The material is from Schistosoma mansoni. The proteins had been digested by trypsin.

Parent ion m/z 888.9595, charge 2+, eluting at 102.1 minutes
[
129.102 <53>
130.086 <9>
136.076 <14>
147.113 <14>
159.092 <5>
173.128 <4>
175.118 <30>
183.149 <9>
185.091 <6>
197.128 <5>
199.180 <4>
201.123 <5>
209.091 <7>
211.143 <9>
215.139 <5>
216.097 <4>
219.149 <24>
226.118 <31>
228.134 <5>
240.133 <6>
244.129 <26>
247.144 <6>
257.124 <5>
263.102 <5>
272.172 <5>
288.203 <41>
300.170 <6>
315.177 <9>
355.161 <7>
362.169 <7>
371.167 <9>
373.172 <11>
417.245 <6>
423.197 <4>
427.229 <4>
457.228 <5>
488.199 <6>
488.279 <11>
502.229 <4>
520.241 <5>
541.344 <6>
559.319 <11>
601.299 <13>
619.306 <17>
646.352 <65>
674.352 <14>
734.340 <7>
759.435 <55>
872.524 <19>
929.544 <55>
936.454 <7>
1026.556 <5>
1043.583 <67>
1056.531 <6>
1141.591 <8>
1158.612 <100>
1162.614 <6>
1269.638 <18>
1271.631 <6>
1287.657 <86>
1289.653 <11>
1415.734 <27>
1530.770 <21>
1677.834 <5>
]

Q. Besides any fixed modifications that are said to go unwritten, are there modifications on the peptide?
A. No, there is none to report.

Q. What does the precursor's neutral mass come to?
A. In daltons, 1775.904, from (m/z − 1.00728) × 2.

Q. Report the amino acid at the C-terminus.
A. Arginine (R).

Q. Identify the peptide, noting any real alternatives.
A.
1) VFDKEDNGLISAAELR - 0.99

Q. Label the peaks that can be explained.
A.
| m/z | ion |
|---|---|
| 173.128 | int. IS-CO |
| 175.118 | y1 |
| 201.123 | int. IS |
| 219.149 | a2 |
| 244.129 | int. DK |
| 247.144 | b2 |
| 263.102 | int. FD |
| 288.203 | y2 |
| 355.161 | int. DKE-H2O |
| 362.169 | b3 |
| 373.172 | int. DKE |
| 417.245 | y3 |
| 488.199 | int. DKED |
| 488.279 | y4 |
| 520.241 | int. FDKE |
| 559.319 | y5 |
| 601.299 | b5-H2O |
| 619.306 | b5 |
| 646.352 | y6 |
| 734.340 | b6 |
| 759.435 | y7 |
| 872.524 | y8 |
| 929.544 | y9 |
| 1026.556 | y10-NH3 |
| 1043.583 | y10 |
| 1141.591 | y11-NH3 |
| 1158.612 | y11 |
| 1269.638 | y12-H2O |
| 1271.631 | b12-H2O |
| 1287.657 | y12 |
| 1289.653 | b12 |
| 1415.734 | y13 |
| 1530.770 | y14 |
| 1677.834 | y15 |

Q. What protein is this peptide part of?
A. Essential myosin light chain (Q26572), residues 91 to 106.

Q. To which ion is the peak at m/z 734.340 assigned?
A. The identity of the m/z 734.340 peak is b6: the first 6 residues (VFDKED), charge 1+.

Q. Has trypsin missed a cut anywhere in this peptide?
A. 1; cleavage was missed after K4.

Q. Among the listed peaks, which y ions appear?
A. y1, y2, y3, y4, y5, y6, y7, y8, y9, y10, y11, y12, y13, y14 and y15.